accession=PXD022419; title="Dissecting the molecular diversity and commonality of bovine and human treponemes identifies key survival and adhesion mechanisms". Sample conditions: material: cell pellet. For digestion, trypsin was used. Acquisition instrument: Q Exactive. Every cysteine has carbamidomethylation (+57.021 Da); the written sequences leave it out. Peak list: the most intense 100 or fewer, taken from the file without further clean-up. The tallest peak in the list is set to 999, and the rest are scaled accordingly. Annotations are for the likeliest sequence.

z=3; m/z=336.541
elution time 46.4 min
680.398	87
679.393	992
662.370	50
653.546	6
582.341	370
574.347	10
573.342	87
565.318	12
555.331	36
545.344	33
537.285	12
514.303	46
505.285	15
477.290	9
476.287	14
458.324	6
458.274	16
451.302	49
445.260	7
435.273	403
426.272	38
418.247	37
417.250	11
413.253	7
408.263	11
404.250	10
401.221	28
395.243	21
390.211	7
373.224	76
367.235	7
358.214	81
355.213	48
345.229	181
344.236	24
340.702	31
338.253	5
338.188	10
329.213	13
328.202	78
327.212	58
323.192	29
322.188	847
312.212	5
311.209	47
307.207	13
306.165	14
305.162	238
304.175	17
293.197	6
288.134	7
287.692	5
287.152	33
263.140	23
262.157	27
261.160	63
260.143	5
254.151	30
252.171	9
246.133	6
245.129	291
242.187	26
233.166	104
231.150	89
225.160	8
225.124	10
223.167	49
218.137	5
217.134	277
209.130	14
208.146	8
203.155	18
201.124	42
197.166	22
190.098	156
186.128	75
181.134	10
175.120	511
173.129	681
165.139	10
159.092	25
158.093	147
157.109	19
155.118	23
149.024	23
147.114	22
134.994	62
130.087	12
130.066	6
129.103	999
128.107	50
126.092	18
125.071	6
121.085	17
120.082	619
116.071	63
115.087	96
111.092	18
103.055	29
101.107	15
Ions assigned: y1 (175.120); y2 (322.188); y3 (435.273); y4 (582.341); y5 (679.393); y6++ (404.250); b2 (201.124); b4 (426.272); b5 (573.342); b7++ (417.250); y1-H2O (157.109); y1-NH3 (158.093); y2-NH3 (305.162); y3-NH3 (418.247); y4-NH3 (565.318); y5-NH3 (662.370); b3-H2O (311.209); b4-H2O (408.263); b5-H2O (555.331); a2 (173.129); a5 (545.344); int PF-CO (217.134); int FI-CO (233.166); int LK (242.187); int PF (245.129); int FI (261.160); int PFI (358.214); int KPF (373.224); int PFIF (505.285); K immonium (101.107); F immonium (120.082); F immonium isotope (121.085); int PF-CO isotope (218.137); int PF isotope (246.133); y2-NH3 isotope (306.165); b3-H2O isotope (312.212); y2 isotope (323.192); b5 isotope (574.347); y5 isotope (680.398)
Putative peptide: SLKPFIFR [high, 99%]
Modifications: none
Molecular formula: C50H78N12O10
Calculated monoisotopic mass: 1006.5964 Da
Matched intensity: 70%
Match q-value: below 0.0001
Observed mass: 1006.601 Da
Order not shown by the fragments: S1-L2